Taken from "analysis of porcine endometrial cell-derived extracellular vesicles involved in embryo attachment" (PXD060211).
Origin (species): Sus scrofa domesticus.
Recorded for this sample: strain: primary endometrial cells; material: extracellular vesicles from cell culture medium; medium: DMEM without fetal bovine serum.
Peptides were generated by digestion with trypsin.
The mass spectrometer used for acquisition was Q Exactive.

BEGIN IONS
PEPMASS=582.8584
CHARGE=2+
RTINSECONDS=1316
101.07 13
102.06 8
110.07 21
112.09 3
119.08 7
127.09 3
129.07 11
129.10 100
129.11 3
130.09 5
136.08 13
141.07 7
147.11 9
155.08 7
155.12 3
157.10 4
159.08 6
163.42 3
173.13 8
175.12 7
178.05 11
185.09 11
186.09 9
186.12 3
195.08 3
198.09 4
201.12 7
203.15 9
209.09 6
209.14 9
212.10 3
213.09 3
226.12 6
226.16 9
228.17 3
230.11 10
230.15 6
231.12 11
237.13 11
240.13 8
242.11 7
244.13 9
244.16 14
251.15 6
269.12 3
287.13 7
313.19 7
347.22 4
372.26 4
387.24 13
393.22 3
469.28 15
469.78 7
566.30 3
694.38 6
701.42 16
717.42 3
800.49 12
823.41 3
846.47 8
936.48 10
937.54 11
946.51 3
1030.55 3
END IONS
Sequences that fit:
* VKHVTLDKPK - 0.99
Elemental formula: C53H93N15O14
Intensity explained: 40%
Backbone bonds with an ion: 6 of 9
Residues the ladder does not order: V1-K2, T5-D7
Peaks accounted for:
ion	m/z
H immonium	110.07
y1-H2O	129.10
y1-NH3	130.09
y1	147.11
y2-H2O	226.16
b2	228.17
y2	244.16
b3-H2O	347.22
y3	372.26
y8^2	469.28
y6	701.42
y7	800.49
y8	937.54